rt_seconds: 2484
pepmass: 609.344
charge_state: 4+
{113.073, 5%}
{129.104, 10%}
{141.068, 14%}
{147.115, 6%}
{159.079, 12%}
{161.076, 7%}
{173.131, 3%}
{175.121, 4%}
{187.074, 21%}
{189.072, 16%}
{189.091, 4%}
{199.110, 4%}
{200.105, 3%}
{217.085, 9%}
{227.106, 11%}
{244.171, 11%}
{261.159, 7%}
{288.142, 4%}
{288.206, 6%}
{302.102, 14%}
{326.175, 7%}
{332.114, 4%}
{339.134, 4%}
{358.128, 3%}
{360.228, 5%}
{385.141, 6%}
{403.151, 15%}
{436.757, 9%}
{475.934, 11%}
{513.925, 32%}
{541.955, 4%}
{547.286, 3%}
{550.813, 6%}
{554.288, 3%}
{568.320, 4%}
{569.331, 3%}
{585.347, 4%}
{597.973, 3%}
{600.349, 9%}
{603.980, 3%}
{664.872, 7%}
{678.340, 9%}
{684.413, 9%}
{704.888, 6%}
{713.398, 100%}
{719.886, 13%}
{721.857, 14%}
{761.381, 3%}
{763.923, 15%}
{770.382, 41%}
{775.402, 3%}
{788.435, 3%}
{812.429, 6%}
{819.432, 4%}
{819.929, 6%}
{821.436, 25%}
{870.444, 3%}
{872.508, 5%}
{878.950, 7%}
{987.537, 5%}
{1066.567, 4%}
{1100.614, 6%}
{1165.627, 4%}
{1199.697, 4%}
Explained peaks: {"y1": 147.115, "y2": 244.171, "y5": 569.331, "y13++": 719.886, "y15++": 819.432, "b6": 585.347, "b7": 684.413, "y1-H2O": 129.104, "y14-NH3++": 775.402, "b2-NH3": 199.110, "b6-NH3": 568.320, "y15++ M+1": 819.929}
Top candidate: SKVVGNVIAQPEVDKEATPDIPK
ID confidence: probable, 90%
PTMs: none | Elemental formula: C107H180N28O36 | Monoisotopic mass: 2433.3115 Da | Backbone bonds with an ion: 7 of 22 | Measured neutral mass: 2433.347 Da

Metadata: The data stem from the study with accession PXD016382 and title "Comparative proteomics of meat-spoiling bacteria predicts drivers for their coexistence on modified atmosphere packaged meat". Protein cleavage by trypsin. These are HCD spectra acquired on Q Exactive HF-X.